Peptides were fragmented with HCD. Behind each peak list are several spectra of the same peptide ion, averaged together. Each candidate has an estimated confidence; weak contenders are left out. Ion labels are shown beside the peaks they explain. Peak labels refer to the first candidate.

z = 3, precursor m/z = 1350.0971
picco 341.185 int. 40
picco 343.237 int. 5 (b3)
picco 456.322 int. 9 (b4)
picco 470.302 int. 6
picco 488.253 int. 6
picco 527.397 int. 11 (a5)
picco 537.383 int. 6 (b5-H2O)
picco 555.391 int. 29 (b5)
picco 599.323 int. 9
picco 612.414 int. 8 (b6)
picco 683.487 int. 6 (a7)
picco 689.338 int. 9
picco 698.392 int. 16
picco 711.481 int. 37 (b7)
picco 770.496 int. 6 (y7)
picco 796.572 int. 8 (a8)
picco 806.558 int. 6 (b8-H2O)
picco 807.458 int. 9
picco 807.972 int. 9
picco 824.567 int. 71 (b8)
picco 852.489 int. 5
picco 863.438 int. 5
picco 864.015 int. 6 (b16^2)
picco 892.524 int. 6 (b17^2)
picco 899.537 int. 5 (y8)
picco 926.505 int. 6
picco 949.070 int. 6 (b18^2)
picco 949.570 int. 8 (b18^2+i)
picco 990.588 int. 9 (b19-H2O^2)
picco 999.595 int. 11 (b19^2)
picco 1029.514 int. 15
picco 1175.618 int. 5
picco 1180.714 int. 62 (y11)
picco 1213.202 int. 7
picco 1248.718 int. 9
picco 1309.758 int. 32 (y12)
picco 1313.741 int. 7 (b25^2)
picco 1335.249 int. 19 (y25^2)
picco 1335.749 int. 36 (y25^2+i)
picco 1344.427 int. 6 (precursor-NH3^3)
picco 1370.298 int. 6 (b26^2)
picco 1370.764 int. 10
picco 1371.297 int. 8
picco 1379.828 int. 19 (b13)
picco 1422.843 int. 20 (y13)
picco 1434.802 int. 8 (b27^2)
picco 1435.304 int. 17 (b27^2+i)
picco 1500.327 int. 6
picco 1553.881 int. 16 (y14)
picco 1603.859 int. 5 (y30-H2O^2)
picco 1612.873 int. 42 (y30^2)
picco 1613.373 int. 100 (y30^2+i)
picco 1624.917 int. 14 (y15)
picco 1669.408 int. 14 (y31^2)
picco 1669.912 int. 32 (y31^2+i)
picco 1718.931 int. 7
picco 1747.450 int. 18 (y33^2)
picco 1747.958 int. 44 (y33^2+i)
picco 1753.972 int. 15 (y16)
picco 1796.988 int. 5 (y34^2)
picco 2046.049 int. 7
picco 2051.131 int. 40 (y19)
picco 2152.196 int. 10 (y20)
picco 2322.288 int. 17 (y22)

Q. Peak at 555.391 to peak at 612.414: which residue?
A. The spacing of 57.023 matches glycine (G), whose residue mass is 57.021.

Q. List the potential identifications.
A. KLTLVGVIPESLEPHIGLTPTVEAMIEPALEQVLAALR
Confidence: confident, 98%

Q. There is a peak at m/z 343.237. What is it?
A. The peak at m/z 343.237 comes from b3, that is, the first 3 residues (KLT), charge 1+.

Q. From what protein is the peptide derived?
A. Hydrogenase 2 maturation protease (hybD, P37182), residues 113 to 150.